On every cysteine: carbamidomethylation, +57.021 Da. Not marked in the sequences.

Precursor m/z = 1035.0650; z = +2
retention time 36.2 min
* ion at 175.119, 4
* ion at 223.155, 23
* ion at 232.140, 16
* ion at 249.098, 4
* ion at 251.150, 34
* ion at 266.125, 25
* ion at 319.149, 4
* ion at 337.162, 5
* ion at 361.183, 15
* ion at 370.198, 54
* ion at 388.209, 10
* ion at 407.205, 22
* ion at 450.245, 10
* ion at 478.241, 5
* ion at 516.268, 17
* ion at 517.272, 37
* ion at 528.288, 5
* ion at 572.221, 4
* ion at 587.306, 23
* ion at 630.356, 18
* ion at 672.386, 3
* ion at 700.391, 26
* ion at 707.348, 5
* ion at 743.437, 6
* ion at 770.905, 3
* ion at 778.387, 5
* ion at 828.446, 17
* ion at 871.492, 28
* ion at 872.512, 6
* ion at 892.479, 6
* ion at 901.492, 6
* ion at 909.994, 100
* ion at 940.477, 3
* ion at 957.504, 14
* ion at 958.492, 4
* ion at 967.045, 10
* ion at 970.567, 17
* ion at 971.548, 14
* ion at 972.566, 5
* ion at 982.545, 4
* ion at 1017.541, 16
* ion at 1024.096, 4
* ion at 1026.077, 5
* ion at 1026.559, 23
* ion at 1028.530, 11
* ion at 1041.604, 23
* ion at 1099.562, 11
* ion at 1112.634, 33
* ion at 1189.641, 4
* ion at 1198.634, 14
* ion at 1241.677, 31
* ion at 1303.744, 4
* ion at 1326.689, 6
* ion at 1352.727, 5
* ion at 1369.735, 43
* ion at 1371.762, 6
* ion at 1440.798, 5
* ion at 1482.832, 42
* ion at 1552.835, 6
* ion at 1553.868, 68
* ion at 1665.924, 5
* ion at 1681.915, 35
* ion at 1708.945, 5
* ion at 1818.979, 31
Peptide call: HIHQALQEAAVQLLGVEGR - near certain
Modifications: none; Chemical formula: C90H149N29O27; Theoretical neutral mass: 2068.1178 Da; From protein: Phenylalanine--tRNA ligase, mitochondrial (FARS2, O95363); Organism: Homo sapiens; Precursor neutral mass: 2068.115 Da; Residues whose order the peaks leave open: H1-I2, G15-V16
Annotation: 175.119 = y(1); 232.140 = y(2); 361.183 = y(3); 517.272 = y(5); 630.356 = y(6); 743.437 = y(7); 871.492 = y(8); 970.567 = y(9); 1041.604 = y(10); 1112.634 = y(11); 1241.677 = y(12); 1369.735 = y(13); 1482.832 = y(14); 1553.868 = y(15); 1681.915 = y(16); 1818.979 = y(17); 909.994 = y(17)^2+; 251.150 = b(2); 388.209 = b(3); 516.268 = b(4); 587.306 = b(5); 700.391 = b(6); 828.446 = b(7); 1028.530 = b(9); 1099.562 = b(10); 1198.634 = b(11); 1326.689 = b(12); 1552.835 = b(14); 1708.945 = b(16); 1352.727 = y(13)-NH3; 901.492 = y(17)-NH3^2+; 370.198 = b(3)-H2O; 223.155 = a(2); 1026.559 = parent-NH3^2+; 266.125 = int HQ; 337.162 = int HQA; 450.245 = int IHQA

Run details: Biological source: Homo sapiens. Fragmentation method: HCD.